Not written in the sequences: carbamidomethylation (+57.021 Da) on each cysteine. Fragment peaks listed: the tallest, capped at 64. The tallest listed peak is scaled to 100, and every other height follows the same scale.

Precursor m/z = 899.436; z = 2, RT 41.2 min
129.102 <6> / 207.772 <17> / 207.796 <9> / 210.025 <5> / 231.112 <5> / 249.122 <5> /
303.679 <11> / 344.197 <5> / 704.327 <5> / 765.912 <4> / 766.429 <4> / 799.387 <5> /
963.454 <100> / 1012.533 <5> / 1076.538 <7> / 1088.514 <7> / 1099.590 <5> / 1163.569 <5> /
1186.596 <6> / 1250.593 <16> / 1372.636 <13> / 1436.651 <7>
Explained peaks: 231.112: b2-H2O+, 249.122: b2+, 344.197: b3-H2O+, 704.327: b7-H2O+, 963.454: y8+, 1012.533: y9-CH4SO+, 1076.538: y9+, 1163.569: y10+, 1186.596: y11-CH4SO+, 1250.593: y11+, 1436.651: y13+
Top candidate: FTIGESSIPETSLM[Oxidation]NR [90%]
Formula: C76H124N20O28S; Intensity explained: 66%; Observed mass: 1796.857 Da; Order not fixed by the main ion series: F1-T2, G4-E5, P9-R16

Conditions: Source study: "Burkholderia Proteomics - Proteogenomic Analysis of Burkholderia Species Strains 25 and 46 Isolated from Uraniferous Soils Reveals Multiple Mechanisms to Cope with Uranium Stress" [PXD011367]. Biological source: Burkholderia sp. H5.7(2011). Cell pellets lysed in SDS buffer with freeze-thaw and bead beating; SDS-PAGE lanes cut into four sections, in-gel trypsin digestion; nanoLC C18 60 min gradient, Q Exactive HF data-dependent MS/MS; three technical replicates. Recorded for this sample: strain: SRS-46; genome: SAMN08567954; material: cells; treatment: uranyl nitrate; dose: 1000 µM uranium; time: 1 day; medium: 4 M medium with 0.04% yeast extract. Proteins were subjected to digestion with trypsin.